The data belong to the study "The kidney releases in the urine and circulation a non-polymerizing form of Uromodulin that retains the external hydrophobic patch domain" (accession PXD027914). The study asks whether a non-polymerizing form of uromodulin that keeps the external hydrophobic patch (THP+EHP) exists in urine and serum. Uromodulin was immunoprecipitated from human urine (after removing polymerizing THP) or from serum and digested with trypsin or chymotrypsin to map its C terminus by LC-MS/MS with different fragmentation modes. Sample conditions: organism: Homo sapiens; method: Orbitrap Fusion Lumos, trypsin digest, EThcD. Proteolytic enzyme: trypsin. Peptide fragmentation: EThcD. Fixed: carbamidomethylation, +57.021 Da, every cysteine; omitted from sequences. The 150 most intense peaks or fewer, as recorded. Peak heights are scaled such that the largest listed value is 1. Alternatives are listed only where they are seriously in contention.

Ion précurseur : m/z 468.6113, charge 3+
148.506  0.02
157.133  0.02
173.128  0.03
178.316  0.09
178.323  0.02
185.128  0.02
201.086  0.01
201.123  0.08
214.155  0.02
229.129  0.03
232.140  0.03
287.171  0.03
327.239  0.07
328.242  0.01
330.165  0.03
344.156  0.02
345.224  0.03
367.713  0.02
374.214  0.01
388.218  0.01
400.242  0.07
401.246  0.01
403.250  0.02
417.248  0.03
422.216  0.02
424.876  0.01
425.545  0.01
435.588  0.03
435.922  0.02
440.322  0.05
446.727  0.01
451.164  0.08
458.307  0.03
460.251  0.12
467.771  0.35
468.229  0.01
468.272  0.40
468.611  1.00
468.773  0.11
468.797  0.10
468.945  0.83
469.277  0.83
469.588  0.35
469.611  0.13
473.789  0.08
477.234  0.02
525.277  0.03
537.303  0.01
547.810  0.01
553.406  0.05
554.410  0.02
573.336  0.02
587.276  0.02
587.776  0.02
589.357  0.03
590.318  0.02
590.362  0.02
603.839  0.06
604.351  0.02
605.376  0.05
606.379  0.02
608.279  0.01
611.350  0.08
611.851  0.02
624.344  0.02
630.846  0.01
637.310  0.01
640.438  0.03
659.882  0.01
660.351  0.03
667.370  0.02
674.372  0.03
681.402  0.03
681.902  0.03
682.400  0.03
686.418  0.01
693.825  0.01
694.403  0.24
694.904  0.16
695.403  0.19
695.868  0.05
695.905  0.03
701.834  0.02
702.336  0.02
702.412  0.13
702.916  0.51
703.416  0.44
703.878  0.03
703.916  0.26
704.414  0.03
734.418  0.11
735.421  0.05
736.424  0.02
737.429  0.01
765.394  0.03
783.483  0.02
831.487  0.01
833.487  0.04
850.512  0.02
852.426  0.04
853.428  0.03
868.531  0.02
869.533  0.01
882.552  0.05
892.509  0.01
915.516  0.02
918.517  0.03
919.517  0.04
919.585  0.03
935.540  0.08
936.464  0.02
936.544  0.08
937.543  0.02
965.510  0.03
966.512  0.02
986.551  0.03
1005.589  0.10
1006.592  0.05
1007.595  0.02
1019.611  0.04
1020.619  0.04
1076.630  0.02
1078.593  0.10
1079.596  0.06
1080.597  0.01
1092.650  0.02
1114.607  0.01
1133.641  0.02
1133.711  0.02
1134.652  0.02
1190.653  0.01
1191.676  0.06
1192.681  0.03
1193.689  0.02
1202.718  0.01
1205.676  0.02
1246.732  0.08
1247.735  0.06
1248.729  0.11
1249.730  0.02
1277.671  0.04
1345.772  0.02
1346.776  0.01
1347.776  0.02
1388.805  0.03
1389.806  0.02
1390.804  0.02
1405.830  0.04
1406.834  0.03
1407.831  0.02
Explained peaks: 345.22: y3, 547.81: y10(2+), 604.35: y11(2+), 435.59: y12(3+), 400.24: z4, 537.30: z5, 765.39: z7, 852.43: z8, 965.51: z9, 1078.59: z10, 1191.68: z11, 214.16: c2, 327.24: c3, 440.32: c4, 553.41: c5, 640.44: c6, 868.53: c8, 1005.59: c9, 1076.63: c10, 1133.64: c11, 1246.73: c12, 853.43: z8+1, 966.51: z9+1, 1079.60: z10+1, 1192.68: z11+1, 833.49: b8-18, 468.61: precursor(3+), 702.41: precursor(2+), 328.24: c3 isotope, 401.25: z4 isotope, 435.92: y12(3+) isotope, 468.95: precursor(3+) isotope, 469.28: precursor(3+) 2nd isotope, 469.61: precursor(3+) 3rd isotope, 554.41: c5 isotope, 869.53: c8 isotope, 1006.59: c9 isotope, 1007.60: c9 2nd isotope, 1080.60: z10+1 isotope, 1134.65: c11 isotope, 1193.69: z11+1 isotope, 1247.74: c12 isotope
Interpretation: VPLLISMPHAGLR
Match confidence: high
Molecular formula: C64H110N18O15S | Intensity explained: 41% | Backbone bonds with an ion: 11 of 12 | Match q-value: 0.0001 | Order not fixed by the main ion series: M7-P8
Probable second peptide in the scan: ALEGHVLLLGLDR, charge 3, m/z 469.28; its peaks: 185.13: b2, 460.25: y4, 573.34: y5, 686.42: y6, 1092.65: y10